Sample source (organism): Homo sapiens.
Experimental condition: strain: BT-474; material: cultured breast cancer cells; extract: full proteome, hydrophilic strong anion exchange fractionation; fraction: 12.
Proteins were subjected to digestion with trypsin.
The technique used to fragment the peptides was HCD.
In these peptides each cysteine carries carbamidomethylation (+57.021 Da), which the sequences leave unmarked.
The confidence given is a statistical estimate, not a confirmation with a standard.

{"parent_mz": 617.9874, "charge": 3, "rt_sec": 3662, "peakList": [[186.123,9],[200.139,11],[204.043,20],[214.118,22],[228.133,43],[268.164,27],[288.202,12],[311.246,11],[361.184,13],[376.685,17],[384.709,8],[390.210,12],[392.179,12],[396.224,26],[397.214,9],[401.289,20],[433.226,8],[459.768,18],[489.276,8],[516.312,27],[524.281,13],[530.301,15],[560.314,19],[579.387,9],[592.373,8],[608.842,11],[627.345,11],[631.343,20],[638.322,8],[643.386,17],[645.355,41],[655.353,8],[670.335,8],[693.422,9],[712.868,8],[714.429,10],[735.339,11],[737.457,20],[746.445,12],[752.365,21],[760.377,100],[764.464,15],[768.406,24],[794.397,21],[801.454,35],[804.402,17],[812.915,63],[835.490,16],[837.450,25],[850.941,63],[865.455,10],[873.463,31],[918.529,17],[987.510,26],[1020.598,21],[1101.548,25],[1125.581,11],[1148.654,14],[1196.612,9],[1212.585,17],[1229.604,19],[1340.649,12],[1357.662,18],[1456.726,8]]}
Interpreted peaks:
  200.14 a2
  228.13 b2
  268.16 int(PAV)
  288.20 y2
  396.22 b4
  401.29 y3
  516.31 y4
  524.28 int(PAVQQ)
  627.35 y5-H2O
  638.32 int(PAVQQN)
  645.36 y5
  670.34 y11-H2O++
  760.38 y6
  804.40 y14-NH3++
  812.92 y14++
  837.45 a8
  865.46 b8
  873.46 y7
  987.51 y8
  1101.55 y9
  1212.59 y10-NH3
  1229.60 y10
  1340.65 y11-NH3
  1357.66 y11
  1456.73 y12
Sequence: [Carbamyl]-ALPAVQQNNLDEDLIR, 0.99
Elemental formula: C78H130N24O28
Mass error: -4.5 ppm
Matched intensity: 50%
Cleavages seen: 12 of 15
From protein: Ubiquitin-like modifier-activating enzyme 1 (UBA1, P22314)
Protein positions: 369-384